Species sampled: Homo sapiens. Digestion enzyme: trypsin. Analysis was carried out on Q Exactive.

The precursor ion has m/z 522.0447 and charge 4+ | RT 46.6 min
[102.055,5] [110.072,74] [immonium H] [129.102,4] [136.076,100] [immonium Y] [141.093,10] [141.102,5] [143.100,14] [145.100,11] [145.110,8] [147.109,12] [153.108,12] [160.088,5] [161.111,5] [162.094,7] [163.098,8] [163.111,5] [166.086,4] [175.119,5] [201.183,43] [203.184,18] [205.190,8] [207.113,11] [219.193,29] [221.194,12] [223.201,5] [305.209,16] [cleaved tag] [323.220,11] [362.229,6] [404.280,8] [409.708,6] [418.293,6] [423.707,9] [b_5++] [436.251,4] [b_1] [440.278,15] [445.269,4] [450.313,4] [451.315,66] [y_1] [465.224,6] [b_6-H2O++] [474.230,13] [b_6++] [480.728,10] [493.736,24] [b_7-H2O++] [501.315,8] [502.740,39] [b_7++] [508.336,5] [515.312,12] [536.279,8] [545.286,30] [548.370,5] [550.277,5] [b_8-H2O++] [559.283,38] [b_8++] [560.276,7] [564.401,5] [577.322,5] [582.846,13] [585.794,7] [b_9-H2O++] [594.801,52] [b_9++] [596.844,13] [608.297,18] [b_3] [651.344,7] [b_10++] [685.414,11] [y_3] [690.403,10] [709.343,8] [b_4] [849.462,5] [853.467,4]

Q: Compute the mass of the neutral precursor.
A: That works out to 2084.150 Da: (m/z − 1.00728) × 4.

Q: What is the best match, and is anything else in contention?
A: (+304.21)-MGDTHTGLALVYAK(+304.21) [99%]

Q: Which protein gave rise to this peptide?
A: von Willebrand factor A domain-containing protein 1 (VWA1, Q6PCB0), residues 108 to 121.

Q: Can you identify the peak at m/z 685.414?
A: Ion: y_3. m/z: 685.414. Corresponds to the last 3 residues (YAK), charge 1+.

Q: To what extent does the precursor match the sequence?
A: The m/z should be 522.0460 in theory, so the error is -2.5 ppm.